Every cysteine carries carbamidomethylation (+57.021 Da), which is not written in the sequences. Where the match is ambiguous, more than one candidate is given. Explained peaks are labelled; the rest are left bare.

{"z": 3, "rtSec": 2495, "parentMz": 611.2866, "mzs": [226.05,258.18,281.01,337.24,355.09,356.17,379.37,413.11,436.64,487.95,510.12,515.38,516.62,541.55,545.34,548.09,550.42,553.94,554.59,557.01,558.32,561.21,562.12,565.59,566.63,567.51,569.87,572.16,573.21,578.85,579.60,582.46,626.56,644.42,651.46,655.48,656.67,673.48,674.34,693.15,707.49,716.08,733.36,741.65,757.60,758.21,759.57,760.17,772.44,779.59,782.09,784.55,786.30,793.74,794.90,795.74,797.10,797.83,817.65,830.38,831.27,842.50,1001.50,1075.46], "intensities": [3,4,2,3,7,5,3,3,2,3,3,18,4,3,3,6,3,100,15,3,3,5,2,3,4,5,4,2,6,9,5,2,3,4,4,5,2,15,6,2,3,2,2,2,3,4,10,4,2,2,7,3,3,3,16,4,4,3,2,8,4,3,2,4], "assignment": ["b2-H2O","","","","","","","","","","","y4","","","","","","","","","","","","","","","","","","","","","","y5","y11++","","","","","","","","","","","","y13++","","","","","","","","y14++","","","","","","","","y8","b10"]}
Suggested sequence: DQASEGKDEDLEPKDR - 0.90
Mods: none | Elemental formula: C73H118N22O33 | Precursor mass error: +8.1 ppm | Explained intensity: 16% | Bond coverage: 7 of 15 | From protein: Microtubule associated protein 1A (MAP1A, A0A3Q1M9Z4) | Organism: Bos taurus | Observed mass: 1830.838 Da | Stretches of unproven order: D1-Q2, S4-E5, G6-D8, E9-D10, P13-R16

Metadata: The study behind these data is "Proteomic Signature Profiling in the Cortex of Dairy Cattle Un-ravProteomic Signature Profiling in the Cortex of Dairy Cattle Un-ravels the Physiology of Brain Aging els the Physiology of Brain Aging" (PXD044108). Source organism: Bos taurus. Conditions of this sample: material: brain cortex; health: healthy; treatment: aged (16-24 years). The proteins had been digested by trypsin. Spectra were acquired by CID fragmentation; the instrument was LTQ Orbitrap. Expect fragment mass errors of up to 0.5 m/z.